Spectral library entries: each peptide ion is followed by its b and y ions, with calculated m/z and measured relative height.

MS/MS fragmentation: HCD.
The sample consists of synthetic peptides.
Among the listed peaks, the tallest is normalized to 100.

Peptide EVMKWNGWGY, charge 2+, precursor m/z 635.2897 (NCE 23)
182.081 93 y(1)+
229.118 32 b(2)+
239.103 100 y(2)+
360.159 5 b(3)+
425.182 11 y(3)+
482.203 9 y(4)+
516.242 5 b(8)++
596.246 10 y(5)+
674.333 7 b(5)+
782.326 13 y(6)+
788.376 11 b(6)+
845.397 18 b(7)+
910.421 28 y(7)+
1031.477 38 b(8)+
1041.461 51 y(8)+
1088.498 15 b(9)+

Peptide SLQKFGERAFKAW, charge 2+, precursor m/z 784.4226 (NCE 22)
201.123 4 b(2)+
205.097 2 y(1)+
276.134 4 y(2)+
329.182 8 b(3)+
404.229 9 y(3)+
457.277 4 b(4)+
551.298 2 y(4)+
582.812 4 b(10)++
604.345 8 b(5)+
620.335 8 y(10)++
622.335 1 y(5)+
646.859 82 b(11)++
661.367 1 b(6)+
682.378 100 b(12)++
684.365 20 y(11)++
740.907 2 y(12)++
778.436 5 y(6)+
790.409 4 b(7)+
907.478 1 y(7)+
946.510 2 b(8)+
964.500 14 y(8)+
1017.548 2 b(9)+
1111.568 16 y(9)+
1164.616 6 b(10)+
1239.663 7 y(10)+
1292.711 2 b(11)+
1363.748 1 b(12)+
1367.722 1 y(11)+

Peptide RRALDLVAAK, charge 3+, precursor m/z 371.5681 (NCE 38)
147.113 7 y(1)+
157.108 1 b(2)++
192.627 1 b(3)++
218.150 3 y(2)+
249.169 1 b(4)++
289.187 1 y(3)+
306.682 100 b(5)++
313.210 1 b(2)+
363.224 22 b(6)++
384.247 1 b(3)+
388.255 1 y(4)+
412.759 12 b(7)++
448.277 4 b(8)++
483.796 1 b(9)++
497.331 1 b(4)+
501.340 1 y(5)+
612.358 4 b(5)+
725.442 4 b(6)+
824.510 1 b(7)+
895.547 1 b(8)+

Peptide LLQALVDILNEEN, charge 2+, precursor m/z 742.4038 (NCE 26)
133.061 100 y(1)+
227.175 25 b(2)+
262.103 47 y(2)+
355.234 37 b(3)+
391.146 24 y(3)+
426.271 58 b(4)+
505.189 55 y(4)+
539.355 69 b(5)+
618.273 59 y(5)+
638.424 65 b(6)+
731.357 16 y(6)+
753.451 72 b(7)+
846.384 25 y(7)+
866.535 76 b(8)+
945.452 12 y(8)+
979.619 26 b(9)+
1058.536 5 y(9)+
1093.662 8 b(10)+
1222.704 29 b(11)+
1351.747 6 b(12)+

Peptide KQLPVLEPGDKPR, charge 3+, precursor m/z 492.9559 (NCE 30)
175.119 2 y(1)+
200.637 1 y(3)++
234.152 1 b(4)++
257.161 2 b(2)+
258.150 1 y(4)++
272.172 4 y(2)+
283.687 1 b(5)++
286.661 1 y(5)++
335.188 100 y(6)++
340.229 2 b(6)++
370.245 11 b(3)+
399.709 2 y(7)++
400.267 11 y(3)+
404.750 1 b(7)++
453.276 1 b(8)++
456.251 2 y(8)++
467.298 4 b(4)+
505.785 1 y(9)++
515.294 4 y(4)+
554.311 22 y(10)++
566.366 31 b(5)+
572.315 13 y(5)+
610.854 10 y(11)++
669.368 66 y(6)+
674.883 3 y(12)++
679.450 21 b(6)+
798.410 8 y(7)+
808.493 13 b(7)+
911.495 5 y(8)+
1010.563 1 y(9)+
1077.594 1 b(10)+
1107.616 2 y(10)+

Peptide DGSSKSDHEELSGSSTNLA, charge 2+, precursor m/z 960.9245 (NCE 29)
203.139 10 y(2)+
317.182 6 y(3)+
536.713 6 b(10)++
593.255 11 b(11)++
636.771 5 b(12)++
665.281 6 b(13)++
677.274 8 b(7)+
708.797 21 b(14)++
736.347 11 y(8)+
752.313 11 b(15)++
802.837 13 b(16)++
814.333 15 b(8)+
859.859 100 b(17)++
903.411 14 y(18)++
916.401 73 b(18)++
943.375 26 b(9)+
1072.418 20 b(10)+
1185.502 27 b(11)+
1272.534 12 b(12)+
1329.555 5 b(13)+
1416.587 6 b(14)+

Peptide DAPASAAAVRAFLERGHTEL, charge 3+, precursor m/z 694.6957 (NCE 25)
132.102 3 y(1)+
187.071 21 b(2)+
284.124 11 b(3)+
355.161 7 b(4)+
442.193 5 b(5)+
664.857 4 y(11)++
714.391 8 y(12)++
749.910 7 y(13)++
785.428 30 y(14)++
820.947 38 y(15)++
841.416 4 y(7)+
860.948 9 b(17)++
864.463 82 y(16)++
899.982 55 y(17)++
948.508 100 y(18)++

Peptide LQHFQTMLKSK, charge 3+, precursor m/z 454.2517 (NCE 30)
147.113 27 y(1)+
234.145 79 y(2)+
238.166 9 y(4)++
242.150 23 b(2)+
263.642 2 b(4)++
303.686 6 y(5)++
327.672 9 b(5)++
354.210 11 y(6)++
362.240 52 y(3)+
378.195 8 b(6)++
379.209 40 b(3)+
475.324 92 y(4)+
491.773 15 y(8)++
526.277 12 b(4)+
560.303 100 y(9)++
606.364 41 y(5)+
624.332 10 y(10)++
654.336 16 b(5)+
707.412 53 y(6)+
755.383 20 b(6)+
835.471 20 y(7)+
886.424 13 b(7)+
982.539 30 y(8)+
999.508 2 b(8)+